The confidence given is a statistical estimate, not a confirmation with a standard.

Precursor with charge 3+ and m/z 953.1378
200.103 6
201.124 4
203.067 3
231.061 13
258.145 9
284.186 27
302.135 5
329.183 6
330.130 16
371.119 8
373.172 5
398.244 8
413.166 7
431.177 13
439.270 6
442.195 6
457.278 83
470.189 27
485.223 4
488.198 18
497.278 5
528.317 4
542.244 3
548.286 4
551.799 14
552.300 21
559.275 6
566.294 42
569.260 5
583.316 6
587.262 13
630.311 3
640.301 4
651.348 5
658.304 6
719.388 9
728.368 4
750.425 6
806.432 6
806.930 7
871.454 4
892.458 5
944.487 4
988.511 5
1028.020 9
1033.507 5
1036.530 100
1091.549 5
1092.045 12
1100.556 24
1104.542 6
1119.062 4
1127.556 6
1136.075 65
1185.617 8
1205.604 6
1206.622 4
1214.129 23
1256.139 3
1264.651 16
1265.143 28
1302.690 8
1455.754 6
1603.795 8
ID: DDVTGVAQPSFERPHALGFNTMLQAR - 0.90
PTMs: none
Chemical formula: C124H193N37O39S
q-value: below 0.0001
Source protein: DUF1302 domain-containing protein (MXAN_2659, Q1D8Z5)
Position in protein: 485-510
Species: Myxococcus xanthus
Neutral mass: 2856.392 Da
Peak identities:
200.103 6 AQ internal
201.124 4 VT internal
203.067 3 a2+
231.061 13 b2+
258.145 9 VTG internal
284.186 27 ?
302.135 5 a3+
329.183 6 TGVA internal
330.130 16 b3+
371.119 8 ?
373.172 5 DVTG internal
398.244 8 ?
413.166 7 b4-H2O+
431.177 13 b4+
439.270 6 ?
442.195 6 ?
457.278 83 ?
470.189 27 b5-H2O+
485.223 4 ?
488.198 18 b5+
497.278 5 ?
528.317 4 ?
542.244 3 ?
548.286 4 ?
551.799 14 ?
552.300 21 ?
559.275 6 a6+
566.294 42 ?
569.260 5 b6-H2O+
583.316 6 ?
587.262 13 b6+
630.311 3 a7+
640.301 4 b7-H2O+
651.348 5 ?
658.304 6 b7+
719.388 9 y6+
728.368 4 ?
750.425 6 ?
806.432 6 y14++
806.930 7 y14++ 13C
871.454 4 ?
892.458 5 ?
944.487 4 y16++
988.511 5 ?
1028.020 9 y18-NH3++
1033.507 5 ?
1036.530 100 y18++
1091.549 5 y19-H2O++
1092.045 12 y19-NH3++
1100.556 24 y19++
1104.542 6 ?
1119.062 4 ?
1127.556 6 y20-NH3++
1136.075 65 y20++
1185.617 8 y21++
1205.604 6 y22-NH3++
1206.622 4 ?
1214.129 23 y22++
1256.139 3 y23-NH3++
1264.651 16 y23++
1265.143 28 y23++ 13C
1302.690 8 ?
1455.754 6 y13+
1603.795 8 ?

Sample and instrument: Organism(s): Myxococcus xanthus DK 1622. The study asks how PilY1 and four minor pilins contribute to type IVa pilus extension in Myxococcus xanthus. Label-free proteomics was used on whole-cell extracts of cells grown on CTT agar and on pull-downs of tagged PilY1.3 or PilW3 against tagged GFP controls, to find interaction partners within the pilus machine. Recorded for this sample: strain: DK1622 derivative. The protease used was trypsin. Spectra were acquired on Q Exactive.